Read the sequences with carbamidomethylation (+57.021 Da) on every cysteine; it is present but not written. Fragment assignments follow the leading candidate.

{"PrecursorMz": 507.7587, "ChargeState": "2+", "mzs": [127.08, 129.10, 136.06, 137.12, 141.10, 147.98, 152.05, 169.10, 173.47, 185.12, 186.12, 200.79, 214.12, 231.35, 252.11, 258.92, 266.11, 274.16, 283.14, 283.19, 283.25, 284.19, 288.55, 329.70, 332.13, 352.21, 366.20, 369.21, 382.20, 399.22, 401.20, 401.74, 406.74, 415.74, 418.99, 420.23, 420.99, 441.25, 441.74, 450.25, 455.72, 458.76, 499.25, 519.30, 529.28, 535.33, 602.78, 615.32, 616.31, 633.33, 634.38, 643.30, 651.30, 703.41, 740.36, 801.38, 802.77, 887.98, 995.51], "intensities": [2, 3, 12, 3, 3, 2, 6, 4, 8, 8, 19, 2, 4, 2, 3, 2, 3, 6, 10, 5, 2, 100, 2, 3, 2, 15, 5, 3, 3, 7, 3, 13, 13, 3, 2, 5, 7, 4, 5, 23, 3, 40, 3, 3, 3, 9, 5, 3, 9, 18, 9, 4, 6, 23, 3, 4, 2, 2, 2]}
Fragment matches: 185.12: y1, 284.19: y2, 399.22: y3, 535.33: y4, 634.38: y5, 801.38: y6, 401.20: y6^2+, 214.12: b2, 703.41: y6-H3PO4, 352.21: y6-H3PO4^2+, 401.74: y7-H3PO4^2+, 283.14: b3-H3PO4, 382.20: b4-H3PO4, 633.33: b6-H3PO4, 186.12: a2, 458.76: precursor-H3PO4^2+
Leading candidate: NVS(ph)VK(+8)DVR(+10)
Estimated probability: 99%
PTMs: phosphorylation on S3, a heavy SILAC label on K5 and a heavy SILAC label on R8
Share of listed intensity explained: 59%
Bonds covered: 6 of 7
Neutral mass: 1013.503 Da
Order not shown by the fragments: N1-V2

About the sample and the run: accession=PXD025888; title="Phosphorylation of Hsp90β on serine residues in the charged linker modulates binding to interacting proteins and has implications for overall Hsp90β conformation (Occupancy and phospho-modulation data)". Material from Homo sapiens was analysed. Data acquired on Orbitrap Fusion.